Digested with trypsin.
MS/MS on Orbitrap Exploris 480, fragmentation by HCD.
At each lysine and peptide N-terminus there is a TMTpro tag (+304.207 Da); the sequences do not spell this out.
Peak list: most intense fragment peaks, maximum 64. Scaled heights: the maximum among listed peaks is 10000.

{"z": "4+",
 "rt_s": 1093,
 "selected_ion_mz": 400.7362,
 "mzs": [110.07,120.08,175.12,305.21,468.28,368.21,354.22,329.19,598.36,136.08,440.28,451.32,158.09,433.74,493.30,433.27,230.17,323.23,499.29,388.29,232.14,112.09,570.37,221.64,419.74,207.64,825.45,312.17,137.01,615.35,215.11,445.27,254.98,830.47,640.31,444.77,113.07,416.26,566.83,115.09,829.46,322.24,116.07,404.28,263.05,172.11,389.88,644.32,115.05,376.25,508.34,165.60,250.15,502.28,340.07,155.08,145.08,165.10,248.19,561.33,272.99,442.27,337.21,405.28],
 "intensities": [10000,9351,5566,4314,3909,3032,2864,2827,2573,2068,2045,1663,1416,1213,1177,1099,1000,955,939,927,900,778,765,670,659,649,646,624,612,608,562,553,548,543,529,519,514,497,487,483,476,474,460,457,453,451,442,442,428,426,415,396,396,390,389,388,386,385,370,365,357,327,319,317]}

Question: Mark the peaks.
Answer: 175.12: y1, 416.26: y4²⁺, 444.77: y5²⁺, 493.30: y6²⁺, 566.83: y7²⁺, 468.28: b1, 615.35: b2, 158.09: y1-NH3, 440.28: a1, 155.08: PG internal, 110.07: immonium H, 112.09: immonium R-NH3, 120.08: immonium F, 136.08: immonium Y, 305.21: cleaved tag, 445.27: y5²⁺+i

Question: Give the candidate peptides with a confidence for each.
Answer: {"YFPGHSKR": "secure"}

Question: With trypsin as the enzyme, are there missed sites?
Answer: Count: 1. Location: after K7.